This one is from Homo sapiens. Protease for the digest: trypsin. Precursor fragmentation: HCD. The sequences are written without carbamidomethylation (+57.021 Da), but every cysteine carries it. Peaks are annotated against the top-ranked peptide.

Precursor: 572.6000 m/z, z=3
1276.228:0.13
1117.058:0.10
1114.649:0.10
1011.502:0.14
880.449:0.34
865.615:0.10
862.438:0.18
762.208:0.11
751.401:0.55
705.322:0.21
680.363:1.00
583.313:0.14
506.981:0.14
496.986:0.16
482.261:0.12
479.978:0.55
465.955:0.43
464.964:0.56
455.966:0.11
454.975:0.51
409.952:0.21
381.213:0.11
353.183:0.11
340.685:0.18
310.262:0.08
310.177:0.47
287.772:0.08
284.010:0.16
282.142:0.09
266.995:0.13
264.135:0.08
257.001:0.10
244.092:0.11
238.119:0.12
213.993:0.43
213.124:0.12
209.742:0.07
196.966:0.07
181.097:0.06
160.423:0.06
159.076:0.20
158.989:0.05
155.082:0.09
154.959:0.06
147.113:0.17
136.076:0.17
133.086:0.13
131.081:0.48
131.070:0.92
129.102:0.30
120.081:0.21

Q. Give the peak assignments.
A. immonium F (120.08); y_1-H2O (129.10); a_2 (131.08); immonium Y (136.08); y_1 (147.11); b_2 (159.08); NE internal (244.09); y_2 (310.18); y_6^2 (340.69); y_3 (381.21); y_4 (482.26); y_5 (583.31); y_6 (680.36); b_7 (705.32); y_7 (751.40); y_8-H2O (862.44); y_8 (880.45)

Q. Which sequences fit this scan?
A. SAVGFNEMEAPTTAYK (probable)

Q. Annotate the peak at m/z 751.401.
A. Peak m/z 751.401 -> y_7: the last 7 residues (APTTAYK), charge 1+.

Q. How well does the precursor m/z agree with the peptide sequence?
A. By calculation the m/z is 572.6030, which means an error of -5.3 ppm.